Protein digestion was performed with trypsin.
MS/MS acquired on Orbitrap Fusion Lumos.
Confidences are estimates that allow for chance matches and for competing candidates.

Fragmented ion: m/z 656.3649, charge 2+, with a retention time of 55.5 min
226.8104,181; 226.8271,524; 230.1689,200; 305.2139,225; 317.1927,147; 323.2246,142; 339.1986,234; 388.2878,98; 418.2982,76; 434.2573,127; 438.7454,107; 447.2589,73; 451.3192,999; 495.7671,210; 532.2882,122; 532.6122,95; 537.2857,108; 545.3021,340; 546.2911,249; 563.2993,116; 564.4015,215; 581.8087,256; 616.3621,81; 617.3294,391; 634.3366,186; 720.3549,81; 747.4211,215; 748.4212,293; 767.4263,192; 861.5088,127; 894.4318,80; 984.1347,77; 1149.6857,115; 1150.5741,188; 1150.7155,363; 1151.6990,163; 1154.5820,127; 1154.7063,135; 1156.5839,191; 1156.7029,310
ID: [TMTpro]-IAYN[Deamidated]VEAAR (prob. 40%)
Neutral mass: 1310.715 Da
Interpreted peaks:
226.8104,181 <none>; 226.8271,524 <none>; 230.1689,200 <none>; 305.2139,225 <whole tag>; 317.1927,147 <y(3)>; 323.2246,142 <none>; 339.1986,234 <none>; 388.2878,98 <none>; 418.2982,76 <b(1)>; 434.2573,127 <none>; 438.7454,107 <none>; 447.2589,73 <none>; 451.3192,999 <none>; 495.7671,210 <none>; 532.2882,122 <none>; 532.6122,95 <none>; 537.2857,108 <none>; 545.3021,340 <y(5)>; 546.2911,249 <none>; 563.2993,116 <none>; 564.4015,215 <none>; 581.8087,256 <none>; 616.3621,81 <none>; 617.3294,391 <none>; 634.3366,186 <none>; 720.3549,81 <none>; 747.4211,215 <none>; 748.4212,293 <none>; 767.4263,192 <b(4)>; 861.5088,127 <none>; 894.4318,80 <y(8)>; 984.1347,77 <none>; 1149.6857,115 <none>; 1150.5741,188 <none>; 1150.7155,363 <none>; 1151.6990,163 <none>; 1154.5820,127 <none>; 1154.7063,135 <none>; 1156.5839,191 <none>; 1156.7029,310 <none>